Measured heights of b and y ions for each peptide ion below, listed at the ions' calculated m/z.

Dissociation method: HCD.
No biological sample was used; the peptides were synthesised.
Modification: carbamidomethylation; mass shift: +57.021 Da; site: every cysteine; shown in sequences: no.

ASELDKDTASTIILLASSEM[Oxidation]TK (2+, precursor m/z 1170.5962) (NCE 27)
248.160 22 y2
395.196 24 y3
611.271 22 y5
644.325 20 b6
698.303 68 y6
759.352 58 b7
769.340 100 y7
860.400 28 b8
882.424 98 y8
912.985 30 y17++
995.508 79 y9
1018.469 17 b10
1027.040 22 y19++
1108.592 68 y10
1221.676 19 y11
1322.724 30 y12
1409.756 58 y13
1571.853 31 b15
1581.840 23 y15
1696.867 27 y16

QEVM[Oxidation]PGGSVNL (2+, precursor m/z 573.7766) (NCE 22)
132.102 79 y1
246.145 88 y2
258.108 13 b2
345.213 17 y3
357.177 11 b3
504.212 84 b4
643.341 81 y7
715.308 19 b7
802.340 36 b8
901.408 100 b9
1015.451 54 b10

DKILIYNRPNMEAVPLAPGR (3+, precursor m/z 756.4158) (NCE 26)
175.119 17 y1
244.129 18 b2
305.687 10 y6++
357.213 25 b3
400.230 4 y4
470.297 14 b4
520.781 6 y10++
583.381 11 b5
610.367 45 y6
704.380 9 y13++
744.387 17 b12++
761.401 13 y14++
779.906 12 b13++
829.440 24 b14++
842.933 74 y15++
899.475 65 y16++
956.017 100 y17++
1012.559 52 y18++

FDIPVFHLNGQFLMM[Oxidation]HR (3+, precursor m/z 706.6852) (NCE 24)
175.119 4 y1
263.103 23 b2
376.187 12 b3
425.707 3 y6++
459.213 1 y3
518.247 1 y8++
575.268 1 y9++
590.254 6 y4
700.340 8 y11++
703.338 5 y5
708.359 1 b12++
773.874 7 y12++
823.408 7 y13++
850.406 4 y6
871.935 100 y14++
928.477 8 y15++
985.990 5 y16++

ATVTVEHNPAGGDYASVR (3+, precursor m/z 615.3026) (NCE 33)
173.092 26 b2
175.119 11 y1
272.160 1 b3
274.187 2 y2
298.164 2 y5++
361.219 11 y3
373.208 6 b4
426.714 3 b8++
432.257 20 y4
472.277 1 b5
475.241 1 b9++
496.743 10 y10++
510.759 1 b10++
553.765 2 y11++
595.320 40 y5
601.319 1 b6
622.294 14 y12++
686.816 5 y13++
710.347 9 y6
736.350 8 y14++
738.378 3 b7
742.344 3 b15++
767.368 15 y7
786.874 30 y15++
824.390 100 y8
835.394 2 b17++
836.408 17 y16++
852.421 28 b8
886.932 2 y17++
895.427 16 y9
949.474 1 b9
992.480 88 y10
1020.511 1 b10
1106.522 22 y11
1243.581 4 y12
1249.581 1 b13
1372.624 2 y13
1471.692 1 y14

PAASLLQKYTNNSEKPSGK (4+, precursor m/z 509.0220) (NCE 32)
147.113 17 y1
169.097 35 b2
194.613 5 y4++
204.134 14 y2
240.134 44 b3
258.661 4 y5++
291.166 15 y3
327.166 25 b4
366.698 5 y7++
388.219 100 y4
408.867 4 y11+++
423.719 7 y8++
440.250 49 b5
451.565 9 y12+++
480.741 21 y9++
516.314 26 y5
531.265 24 y10++
531.946 8 y14+++
537.303 6 b10++
553.334 20 b6
569.641 12 y15+++
594.325 11 b11++
598.651 16 y16+++
612.796 46 y11++
622.330 38 y17+++
629.658 4 b18+++
645.357 22 y6
646.009 22 y18+++
651.346 7 b12++
676.844 51 y12++
681.393 13 b7
740.873 30 y13++
797.415 35 y14++
846.432 14 y8
853.957 8 y15++
897.473 19 y16++
960.474 11 y9
1061.522 8 y10
1224.585 8 y11

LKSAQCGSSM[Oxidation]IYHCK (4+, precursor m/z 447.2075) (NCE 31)
147.113 26 y1
242.186 24 b2
264.661 8 b5++
304.136 5 y4++
307.143 81 y2
329.218 10 b3
347.821 3 y8+++
360.679 4 y5++
400.255 9 b4
420.172 5 y10+++
434.196 15 y6++
444.202 77 y3
477.712 41 y7++
521.228 35 y8++
528.314 9 b5
549.739 60 y9++
558.246 20 y14+++
590.278 10 b11++
607.266 100 y4
629.754 27 y10++
720.350 53 y5
740.340 6 b13++
772.818 4 y13++
867.385 17 y6
954.417 13 y7
1098.471 4 y9

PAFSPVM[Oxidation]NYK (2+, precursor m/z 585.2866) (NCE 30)
147.113 10 y1
169.097 100 b2
310.176 4 y2
316.166 28 b3
384.191 12 y6++
403.198 19 b4
424.219 8 y3
427.707 4 y7++
501.242 3 y8++
571.254 9 y4
599.319 3 b6
670.323 3 y5
767.376 67 y6
854.408 41 y7
1001.476 50 y8
1072.513 28 y9

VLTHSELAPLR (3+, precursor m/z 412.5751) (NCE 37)
175.119 67 y1
193.132 17 y3++
213.160 7 b2
226.137 1 b4++
288.203 20 y2
314.207 1 b3
385.256 87 y3
393.229 1 y7++
451.266 4 b4
456.293 39 y4
461.759 20 y8++
512.283 3 y9++
568.825 1 y10++
569.377 39 y5
667.341 11 b6
698.420 30 y6
780.425 2 b7
785.452 100 y7
922.510 9 y8
1023.558 1 y9

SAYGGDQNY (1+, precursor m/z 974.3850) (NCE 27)
159.076 4 b2
182.081 17 y1
296.124 31 y2
322.140 23 b3
379.161 18 b4
424.183 41 y3
436.183 16 b5
539.210 14 y4
551.210 61 b6
596.231 12 y5
653.253 53 y6
679.268 52 b7
793.311 46 b8
816.316 100 y7
887.353 3 y8

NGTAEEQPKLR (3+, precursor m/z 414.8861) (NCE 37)
172.072 5 b2
175.119 20 y1
257.179 12 y4++
273.119 1 b3
288.203 15 y2
385.730 5 y6++
416.298 11 y3
450.251 9 y7++
485.769 11 y8++
513.351 100 y4
564.804 1 y10++
641.409 17 y5
770.452 21 y6
899.495 12 y7
970.532 5 y8

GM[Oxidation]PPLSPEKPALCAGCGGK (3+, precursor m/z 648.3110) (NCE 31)
147.113 5 y1
204.134 2 y2
205.064 26 b2
261.156 4 y3
302.117 1 b3
355.141 1 y7++
399.170 1 b4
421.186 3 y4
478.208 8 y5
495.728 20 y10++
512.254 1 b5
549.245 9 y6
559.776 4 y11++
599.286 2 b6
624.297 2 y12++
672.824 16 y13++
709.276 13 y7
716.340 21 y14++
772.882 7 y15++
821.408 30 y16++
822.360 11 y8
869.934 100 y17++
990.450 19 y10
1118.545 2 y11
1344.640 6 y13
1431.672 2 y14